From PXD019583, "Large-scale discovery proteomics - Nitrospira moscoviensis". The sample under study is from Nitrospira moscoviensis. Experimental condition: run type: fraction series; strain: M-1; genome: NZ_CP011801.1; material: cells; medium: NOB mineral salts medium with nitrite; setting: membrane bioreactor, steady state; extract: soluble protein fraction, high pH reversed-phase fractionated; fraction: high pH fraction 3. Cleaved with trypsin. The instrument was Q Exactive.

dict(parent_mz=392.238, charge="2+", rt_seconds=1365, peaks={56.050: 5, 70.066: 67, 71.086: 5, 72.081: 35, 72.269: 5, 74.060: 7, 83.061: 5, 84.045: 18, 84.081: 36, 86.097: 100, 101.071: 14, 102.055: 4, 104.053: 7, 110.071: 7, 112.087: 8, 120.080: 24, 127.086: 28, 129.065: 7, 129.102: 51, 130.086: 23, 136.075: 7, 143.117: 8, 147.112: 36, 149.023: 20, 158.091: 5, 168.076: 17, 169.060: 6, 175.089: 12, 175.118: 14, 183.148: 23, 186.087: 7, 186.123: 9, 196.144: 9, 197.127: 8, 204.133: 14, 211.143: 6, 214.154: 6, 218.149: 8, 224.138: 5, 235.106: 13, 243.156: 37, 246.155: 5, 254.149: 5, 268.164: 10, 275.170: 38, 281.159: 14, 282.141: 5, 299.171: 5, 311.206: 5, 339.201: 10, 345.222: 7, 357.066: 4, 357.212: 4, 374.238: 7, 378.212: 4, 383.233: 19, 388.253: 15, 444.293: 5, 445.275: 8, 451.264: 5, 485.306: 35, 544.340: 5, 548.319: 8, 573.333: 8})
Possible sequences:
* QGLPIGAK | 0.99
PTMs: none
Elemental formula: C35H62N10O10
Monoisotopic mass: 782.4650 Da
Explained intensity: 65%
Cleavages seen: 6 of 7
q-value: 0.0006
Taxon: Nitrospira moscoviensis
Order not shown by the fragments: Q1-G2
Fragment ions: immonium P 70.066, immonium Q-NH3 84.045, immonium K-NH3 84.081, immonium L/I 86.097, a1 101.071, GA internal 129.065, y1-H2O 129.102, y1-NH3 130.086, y1 147.112, a2 158.091, b2-H2O 168.076, b2-NH3 169.060, LP-CO internal 183.148, b2 186.087, LP internal 211.143, y2 218.149, y5++ 243.156, GLP internal 268.164, y3 275.170, b3-H2O 281.159, b3-NH3 282.141, b3 299.171, PIGA internal 339.201, b4-H2O 378.212, precursor-H2O++ 383.233, y4 388.253, y5 485.306, b6-H2O 548.319